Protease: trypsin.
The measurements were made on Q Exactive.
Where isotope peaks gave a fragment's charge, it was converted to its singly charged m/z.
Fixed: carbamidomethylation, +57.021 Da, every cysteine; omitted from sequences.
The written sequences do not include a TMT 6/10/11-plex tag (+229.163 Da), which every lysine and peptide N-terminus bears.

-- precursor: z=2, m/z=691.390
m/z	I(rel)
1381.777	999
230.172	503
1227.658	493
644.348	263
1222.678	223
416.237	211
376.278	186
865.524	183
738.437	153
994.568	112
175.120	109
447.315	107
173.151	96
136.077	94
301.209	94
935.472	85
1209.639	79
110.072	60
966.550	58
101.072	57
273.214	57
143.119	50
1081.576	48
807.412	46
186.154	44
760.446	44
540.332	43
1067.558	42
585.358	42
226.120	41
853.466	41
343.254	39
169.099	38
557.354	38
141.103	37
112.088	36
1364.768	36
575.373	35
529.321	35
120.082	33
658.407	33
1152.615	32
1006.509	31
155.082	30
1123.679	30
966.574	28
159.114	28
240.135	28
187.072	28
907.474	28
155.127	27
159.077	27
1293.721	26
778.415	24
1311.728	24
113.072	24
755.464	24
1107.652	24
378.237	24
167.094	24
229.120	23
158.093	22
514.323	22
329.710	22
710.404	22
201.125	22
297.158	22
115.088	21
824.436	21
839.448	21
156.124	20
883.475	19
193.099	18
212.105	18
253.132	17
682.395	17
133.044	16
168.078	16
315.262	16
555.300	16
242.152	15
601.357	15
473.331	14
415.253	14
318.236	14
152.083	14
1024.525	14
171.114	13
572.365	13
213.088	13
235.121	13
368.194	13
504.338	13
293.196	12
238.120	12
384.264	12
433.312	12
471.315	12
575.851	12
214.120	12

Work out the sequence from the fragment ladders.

The precursor sits at m/z 691.390 with charge 2+, so the neutral mass is 1380.765 Da.

y ladder, starting at 19.018 for water plus a proton, read from the C-terminus:
y1 376.278: +357.260 = K(+229.16)
y2 447.315: +71.037 = A
y3 575.373: +128.058 = Q
y4 738.437: +163.064 = Y
y5 853.466: +115.029 = D
y6 966.550: +113.084 = L/I
y7 1081.576: +115.026 = D
Delta (MH+ - last y): 300.20 = A with the terminal +229.16

From the N-terminus, the b series, with one proton (1.007) as its origin:
b1 301.209: +300.202 = A with the terminal +229.16
b2 416.237: +115.028 = D
b3 529.321: +113.084 = L/I
b4 644.348: +115.027 = D
b5 807.412: +163.064 = Y
b6 935.472: +128.060 = Q
b7 1006.509: +71.037 = A
Difference between MH+ less water and the last b ion: 357.25 = K(+229.16)

The match is the peptide ADLDYQAK. Its calculated mass is 1380.765 Da. Note that the steps do not separate L from I.

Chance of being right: 99%
Annotated peaks:
mz,ion
376.278,y1
447.315,y2
575.373,y3
738.437,y4
853.466,y5
966.550,y6
1081.576,y7
301.209,b1
416.237,b2
529.321,b3
644.348,b4
807.412,b5
935.472,b6
1006.509,b7
273.214,a1
907.474,a6
1381.777,prec
101.072,immonium Q
136.077,immonium Y
230.172,whole tag